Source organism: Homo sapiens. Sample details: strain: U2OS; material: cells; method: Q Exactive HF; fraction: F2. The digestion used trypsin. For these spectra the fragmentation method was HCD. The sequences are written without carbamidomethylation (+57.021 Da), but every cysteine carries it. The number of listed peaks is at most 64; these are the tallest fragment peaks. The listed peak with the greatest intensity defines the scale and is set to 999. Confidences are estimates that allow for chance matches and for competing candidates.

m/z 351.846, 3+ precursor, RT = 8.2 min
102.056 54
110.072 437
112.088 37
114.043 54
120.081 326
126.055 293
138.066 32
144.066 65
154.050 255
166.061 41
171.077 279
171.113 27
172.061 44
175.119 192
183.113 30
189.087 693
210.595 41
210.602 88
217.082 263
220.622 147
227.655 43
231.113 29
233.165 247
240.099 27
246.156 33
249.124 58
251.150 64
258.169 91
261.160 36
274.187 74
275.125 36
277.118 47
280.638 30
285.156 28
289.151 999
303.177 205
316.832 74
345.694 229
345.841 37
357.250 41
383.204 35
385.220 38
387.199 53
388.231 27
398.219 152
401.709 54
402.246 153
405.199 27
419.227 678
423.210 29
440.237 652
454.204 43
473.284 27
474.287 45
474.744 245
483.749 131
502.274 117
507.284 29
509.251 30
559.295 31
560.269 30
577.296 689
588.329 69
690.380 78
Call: SEFIHHQR
Reliability: 99%
Formula: C46H68N16O13 | Monoisotopic mass: 1052.5152 Da | Explained intensity: 73% | Bonds covered: 7 of 7 | Protein: Zinc finger protein 551 (ZNF551, Q7Z340) | Protein's organism: Homo sapiens | Residues the ladder does not order: none
Identified fragments: {"immonium E": 102.056, "immonium H": 110.072, "immonium R-NH3": 112.088, "immonium F": 120.081, "y1": 175.119, "a2": 189.087, "b2": 217.082, "y3(2+)": 220.622, "int FI-CO": 233.165, "int EF-CO": 249.124, "int IH": 251.150, "int FI": 261.160, "int HH": 275.125, "int EF": 277.118, "y4-NH3(2+)": 280.638, "y4(2+)": 289.151, "y2": 303.177, "y5(2+)": 345.694, "precursor-H2O(3+)": 345.841, "int FIH": 398.219, "y6(2+)": 419.227, "y3-NH3": 423.210, "y3": 440.237, "y7-H2O(2+)": 474.744, "y7(2+)": 483.749, "y4-NH3": 560.269, "y4": 577.296, "y5": 690.380}